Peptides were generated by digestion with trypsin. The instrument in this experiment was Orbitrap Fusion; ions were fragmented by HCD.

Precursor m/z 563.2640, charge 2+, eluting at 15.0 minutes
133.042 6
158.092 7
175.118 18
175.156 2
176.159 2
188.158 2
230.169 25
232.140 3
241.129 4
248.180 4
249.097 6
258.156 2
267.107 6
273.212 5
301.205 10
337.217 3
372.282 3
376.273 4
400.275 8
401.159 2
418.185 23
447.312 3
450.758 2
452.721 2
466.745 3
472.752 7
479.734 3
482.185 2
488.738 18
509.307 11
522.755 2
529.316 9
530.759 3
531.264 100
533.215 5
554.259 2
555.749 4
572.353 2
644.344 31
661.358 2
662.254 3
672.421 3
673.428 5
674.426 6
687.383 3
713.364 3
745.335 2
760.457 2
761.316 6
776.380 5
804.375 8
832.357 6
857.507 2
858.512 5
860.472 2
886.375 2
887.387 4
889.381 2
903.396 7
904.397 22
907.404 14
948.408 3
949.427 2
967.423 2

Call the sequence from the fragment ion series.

Converting the precursor at m/z 563.2640 (2+) to neutral mass gives 1124.513 Da.

b ions read from the N-terminal end; the starting point is a proton (1.007):
b1 301.205: +300.198 = A with the terminal +229.16
b2 400.275: +99.070 = V
b3 529.316: +129.041 = E
b4 644.344: +115.028 = D
b5 804.375: +160.031 = C(+57.02)
From the end of the b ladder to the whole peptide (MH+, less water): 303.14 = tentatively M(+15.99) + R, order unknown

Sequence with mass gaps: (+229.16)-AVEDC(+57.02)<gap 303.14>.

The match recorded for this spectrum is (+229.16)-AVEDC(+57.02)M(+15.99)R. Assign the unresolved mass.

M(+15.99)R accounts for the 303.14 gap (calc. 303.137).
The whole peptide comes to 1124.516 Da, against 1124.513 measured.

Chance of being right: 0.98
Assigned peaks: 531.26 precursor-CH4SO++, 644.34 b4, 230.17 tag ion, 418.19 y3-CH4SO, 175.12 y1, 301.21 b1, 529.32 b3, 804.38 b5, 400.28 b2, 158.09 y1-NH3, 133.04 Imm-C(cam), 273.21 a1, 776.38 a5, 533.22 y4-CH4SO, 372.28 a2, 662.25 y5-CH4SO, 258.16 y2-CH4SO, 482.19 y3, 554.26 precursor-H2O++